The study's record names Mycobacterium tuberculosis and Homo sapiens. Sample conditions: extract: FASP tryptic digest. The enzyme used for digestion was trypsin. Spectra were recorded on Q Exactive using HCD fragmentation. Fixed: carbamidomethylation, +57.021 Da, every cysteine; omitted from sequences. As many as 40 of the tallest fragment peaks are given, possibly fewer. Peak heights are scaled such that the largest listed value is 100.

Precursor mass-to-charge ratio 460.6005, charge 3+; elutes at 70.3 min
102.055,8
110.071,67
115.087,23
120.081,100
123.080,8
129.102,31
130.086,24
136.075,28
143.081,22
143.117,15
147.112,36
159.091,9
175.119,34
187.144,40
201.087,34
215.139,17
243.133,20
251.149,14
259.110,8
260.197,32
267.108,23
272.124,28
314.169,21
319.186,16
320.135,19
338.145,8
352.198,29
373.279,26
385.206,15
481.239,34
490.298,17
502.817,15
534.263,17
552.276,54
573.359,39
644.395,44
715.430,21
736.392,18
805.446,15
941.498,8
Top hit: TLHEALAAAELLK
Confidence in the match: confident, 99%
Runners-up: n/a
Modified residues: none
Elemental formula: C62H106N16O19
Error: -1.7 ppm
Bond coverage: 10 of 12
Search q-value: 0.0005
Taxon: Homo sapiens
Precursor neutral mass: 1378.780 Da
Cleavage: one end was not made by the enzyme
What each peak is:
| m/z | ion |
|---|---|
| 102.06 | imm E |
| 110.07 | imm H |
| 115.09 | int. AA-CO |
| 129.10 | y(1)-H2O |
| 130.09 | y(1)-NH3 |
| 143.08 | int. AA |
| 147.11 | y(1) |
| 187.14 | y(3)^2+ |
| 201.09 | int. EA |
| 215.14 | b(2) |
| 243.13 | int. EL |
| 251.15 | int. LH |
| 260.20 | y(2) |
| 267.11 | int. HE |
| 272.12 | int. AAE |
| 314.17 | int. EAL |
| 320.14 | int. HEA-H2O |
| 338.15 | int. HEA |
| 352.20 | b(3) |
| 373.28 | y(3) |
| 385.21 | int. EALA |
| 481.24 | b(4) |
| 534.26 | b(5)-H2O |
| 552.28 | b(5) |
| 573.36 | y(5) |
| 644.40 | y(6) |
| 715.43 | y(7) |
| 736.39 | b(7) |